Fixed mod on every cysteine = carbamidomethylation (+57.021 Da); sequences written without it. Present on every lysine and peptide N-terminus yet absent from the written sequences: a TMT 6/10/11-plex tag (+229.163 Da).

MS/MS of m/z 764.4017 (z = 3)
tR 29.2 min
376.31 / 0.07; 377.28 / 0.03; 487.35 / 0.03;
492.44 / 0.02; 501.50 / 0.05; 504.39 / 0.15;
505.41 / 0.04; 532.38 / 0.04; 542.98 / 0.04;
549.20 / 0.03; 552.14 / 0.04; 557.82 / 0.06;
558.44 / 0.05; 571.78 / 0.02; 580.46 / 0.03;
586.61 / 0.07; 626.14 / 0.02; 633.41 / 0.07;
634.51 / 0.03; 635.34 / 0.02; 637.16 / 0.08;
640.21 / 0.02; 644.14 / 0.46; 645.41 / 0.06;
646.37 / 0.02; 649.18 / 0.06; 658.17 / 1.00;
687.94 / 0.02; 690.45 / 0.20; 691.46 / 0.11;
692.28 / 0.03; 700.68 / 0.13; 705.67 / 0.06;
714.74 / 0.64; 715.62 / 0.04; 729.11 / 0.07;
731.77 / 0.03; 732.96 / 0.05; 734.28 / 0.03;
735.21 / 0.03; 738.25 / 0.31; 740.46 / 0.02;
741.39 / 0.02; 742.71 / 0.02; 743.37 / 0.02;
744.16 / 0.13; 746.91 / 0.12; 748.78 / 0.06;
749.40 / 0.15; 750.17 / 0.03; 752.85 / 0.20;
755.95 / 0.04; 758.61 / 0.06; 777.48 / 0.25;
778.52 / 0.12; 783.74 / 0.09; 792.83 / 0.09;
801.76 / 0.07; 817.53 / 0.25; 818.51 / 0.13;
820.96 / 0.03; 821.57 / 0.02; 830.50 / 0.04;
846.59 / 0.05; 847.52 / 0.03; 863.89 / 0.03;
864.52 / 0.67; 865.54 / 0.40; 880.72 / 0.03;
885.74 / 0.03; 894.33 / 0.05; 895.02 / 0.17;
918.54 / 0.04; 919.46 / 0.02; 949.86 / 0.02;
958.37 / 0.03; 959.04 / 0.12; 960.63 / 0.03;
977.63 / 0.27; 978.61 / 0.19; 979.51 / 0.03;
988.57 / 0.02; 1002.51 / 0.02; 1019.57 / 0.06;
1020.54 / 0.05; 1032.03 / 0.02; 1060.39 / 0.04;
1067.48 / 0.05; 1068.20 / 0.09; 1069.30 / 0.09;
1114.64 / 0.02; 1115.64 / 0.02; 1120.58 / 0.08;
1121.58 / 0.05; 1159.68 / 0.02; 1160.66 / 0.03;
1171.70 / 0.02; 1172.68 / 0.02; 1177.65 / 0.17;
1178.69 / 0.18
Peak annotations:
504.39 y2 +QK
633.41 y3 +E
690.45 y4 +G
777.48 y5 +S
864.52 y6 +S
977.63 y7 +L
1114.64 y8 +H
1171.70 y9 +G
637.16 y10^2 +T
738.25 y12^2 +TT
532.38 b3 +SSQ
645.41 b4 +L
817.53 b6 +GD
918.54 b7 +T
1019.57 b8 +T
1120.58 b9 +T
1177.65 b10 +G
658.17 b11^2 +H
714.74 b12^2 +L
1002.51 b8-NH3
505.41 y2 13C
634.51 y3 13C
646.37 b4 13C
691.46 y4 13C
778.52 y5 13C
818.51 b6 13C
865.54 y6 13C
919.46 b7 13C
978.61 y7 13C
1121.58 b9 13C
Match: SSQLGDTTTGHLSSGEQK [very high]
Modifications: only the fixed ones; Elemental formula: C89[13C]8H161N25[15N]2O36; Bond coverage: 13 of 17; Protein: FYVE, RhoGEF and PH domain-containing protein 6 (FGD6, Q6ZV73); Position in protein: 651-668; Protein's organism: Homo sapiens; Observed mass: 2290.183 Da; Order not shown by the fragments: S1-Q3, G5-D6, Q17-K18

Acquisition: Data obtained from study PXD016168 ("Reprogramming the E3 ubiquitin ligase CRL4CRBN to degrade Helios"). Derived from Homo sapiens. Conditions of this sample: run type: fraction series; strain: Jurkat; material: cells; health: T-cell acute lymphoblastic leukemia cell line; time: 4 hours; tmt channels: vehicle (DMSO) x3, ALV1 1 µM, ALV2 1 µM; fraction: 17. The protease here was trypsin. Acquisition: CID on Orbitrap Fusion Lumos. Expect fragment mass errors of up to 0.5 m/z.